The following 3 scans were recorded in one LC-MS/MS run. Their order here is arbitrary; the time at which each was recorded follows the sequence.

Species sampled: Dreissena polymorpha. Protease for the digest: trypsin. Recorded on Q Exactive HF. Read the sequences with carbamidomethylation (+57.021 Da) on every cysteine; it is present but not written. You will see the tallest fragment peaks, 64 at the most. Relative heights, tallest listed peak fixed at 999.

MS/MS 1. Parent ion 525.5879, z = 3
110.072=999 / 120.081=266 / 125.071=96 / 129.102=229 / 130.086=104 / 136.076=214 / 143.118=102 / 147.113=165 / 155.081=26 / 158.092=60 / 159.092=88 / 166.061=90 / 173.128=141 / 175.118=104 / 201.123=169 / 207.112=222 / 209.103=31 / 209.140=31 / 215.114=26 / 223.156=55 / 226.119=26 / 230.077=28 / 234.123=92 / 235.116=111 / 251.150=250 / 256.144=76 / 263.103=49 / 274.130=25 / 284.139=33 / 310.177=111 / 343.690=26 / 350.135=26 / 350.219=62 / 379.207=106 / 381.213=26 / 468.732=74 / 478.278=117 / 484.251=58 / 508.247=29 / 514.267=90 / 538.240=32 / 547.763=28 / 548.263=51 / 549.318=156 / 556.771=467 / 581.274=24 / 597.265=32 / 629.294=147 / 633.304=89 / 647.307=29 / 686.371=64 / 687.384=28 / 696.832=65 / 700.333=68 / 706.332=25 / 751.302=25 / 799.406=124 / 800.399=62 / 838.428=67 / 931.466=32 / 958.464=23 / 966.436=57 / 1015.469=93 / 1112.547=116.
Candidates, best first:
  ISFDPGSNKN(+0.98)GFYK, near certain
Peak annotations:
* 147.11 = y1+
* 310.18 = y2+
* 514.27 = y4+
* 629.29 = y5+
* 958.46 = y8+
* 508.25 = y9++
* 1112.55 = y10+
* 556.77 = y10++
* 201.12 = b2+
* 129.10 = y1-H2O+
* 130.09 = y1-NH3+
* 547.76 = y10-H2O++
* 548.26 = y10-NH3++
* 173.13 = a2+
* 350.14 = SFD internal
* 484.25 = PGSNK internal
* 120.08 = immonium F
* 136.08 = immonium Y
tR = 52.4 min

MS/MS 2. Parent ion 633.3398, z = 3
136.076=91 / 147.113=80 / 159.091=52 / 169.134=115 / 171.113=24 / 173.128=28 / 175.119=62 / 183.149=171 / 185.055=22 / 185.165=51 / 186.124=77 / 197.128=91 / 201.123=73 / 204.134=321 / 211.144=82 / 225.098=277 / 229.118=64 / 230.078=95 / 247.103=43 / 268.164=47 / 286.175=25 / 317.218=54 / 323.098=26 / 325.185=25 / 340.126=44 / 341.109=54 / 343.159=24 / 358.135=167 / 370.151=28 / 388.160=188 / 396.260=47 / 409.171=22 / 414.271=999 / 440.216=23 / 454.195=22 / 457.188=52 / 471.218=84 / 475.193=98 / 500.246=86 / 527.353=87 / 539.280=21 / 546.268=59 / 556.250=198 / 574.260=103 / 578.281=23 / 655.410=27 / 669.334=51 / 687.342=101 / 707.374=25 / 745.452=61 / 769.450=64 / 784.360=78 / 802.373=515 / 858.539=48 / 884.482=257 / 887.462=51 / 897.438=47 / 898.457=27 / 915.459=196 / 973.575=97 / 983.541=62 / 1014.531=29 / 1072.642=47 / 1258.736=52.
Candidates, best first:
  SHYSVLDLVN(+0.98)NQIPIGK, very likely
  SHYSVLDLVNN(+0.98)QIPIGK, long shot
Peak annotations (top candidate):
* 147.11 = y1+
* 204.13 = y2+
* 317.22 = y3+
* 414.27 = y4+
* 527.35 = y5+
* 655.41 = y6+
* 769.45 = y7+
* 884.48 = y8+
* 983.54 = y9+
* 225.10 = b2+
* 388.16 = b3+
* 475.19 = b4+
* 574.26 = b5+
* 687.34 = b6+
* 802.37 = b7+
* 915.46 = b8+
* 1014.53 = b9+
* 186.12 = y2-H2O+
* 396.26 = y4-H2O+
* 370.15 = b3-H2O+
* 457.19 = b4-H2O+
* 556.25 = b5-H2O+
* 669.33 = b6-H2O+
* 784.36 = b7-H2O+
* 897.44 = b8-H2O+
* 546.27 = a5+
* 887.46 = a8+
* 171.11 = IG internal
* 183.15 = IP-CO internal
* 201.12 = LD-CO internal
* 211.14 = IP internal
* 229.12 = LD internal
* 230.08 = N(+0.98)N internal
* 268.16 = PIG internal
* 358.14 = N(+0.98)NQ internal
* 471.22 = N(+0.98)NQI internal
* 136.08 = immonium Y
tR = 75.3 min

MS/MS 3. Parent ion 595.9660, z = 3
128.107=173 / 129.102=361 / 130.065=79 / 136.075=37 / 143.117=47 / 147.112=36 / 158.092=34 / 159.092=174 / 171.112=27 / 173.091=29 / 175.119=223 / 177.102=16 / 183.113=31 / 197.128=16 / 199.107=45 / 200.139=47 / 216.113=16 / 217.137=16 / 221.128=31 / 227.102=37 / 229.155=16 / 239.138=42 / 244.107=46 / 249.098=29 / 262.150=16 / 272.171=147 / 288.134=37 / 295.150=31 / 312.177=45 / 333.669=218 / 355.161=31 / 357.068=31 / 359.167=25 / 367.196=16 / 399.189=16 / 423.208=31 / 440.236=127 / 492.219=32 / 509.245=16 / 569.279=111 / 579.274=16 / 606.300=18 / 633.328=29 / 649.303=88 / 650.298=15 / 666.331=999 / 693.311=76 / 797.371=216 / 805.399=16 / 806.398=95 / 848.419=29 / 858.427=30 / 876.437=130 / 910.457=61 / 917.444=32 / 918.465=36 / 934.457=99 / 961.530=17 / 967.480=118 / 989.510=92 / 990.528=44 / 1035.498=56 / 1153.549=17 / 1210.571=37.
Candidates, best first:
  AKGFTAGWGLMPEQHR, near certain
Peak annotations:
* 175.12 = y1+
* 312.18 = y2+
* 440.24 = y3+
* 569.28 = y4+
* 666.33 = y5+
* 333.67 = y5++
* 797.37 = y6+
* 399.19 = y6++
* 910.46 = y7+
* 967.48 = y8+
* 1153.55 = y9+
* 1210.57 = y10+
* 200.14 = b2+
* 633.33 = b7+
* 876.44 = b9+
* 989.51 = b10+
* 806.40 = b15++
* 158.09 = y1-NH3+
* 295.15 = y2-NH3+
* 423.21 = y3-NH3+
* 649.30 = y5-NH3+
* 183.11 = b2-NH3+
* 858.43 = b9-H2O+
* 961.53 = a10+
* 143.12 = GL-CO internal
* 171.11 = GL internal
* 173.09 = TA internal
* 199.11 = PE-CO internal
* 216.11 = GW-CO internal
* 227.10 = PE internal
* 244.11 = GW internal
* 355.16 = PEQ internal
* 492.22 = PEQH internal
* 159.09 = immonium W
tR = 52.0 min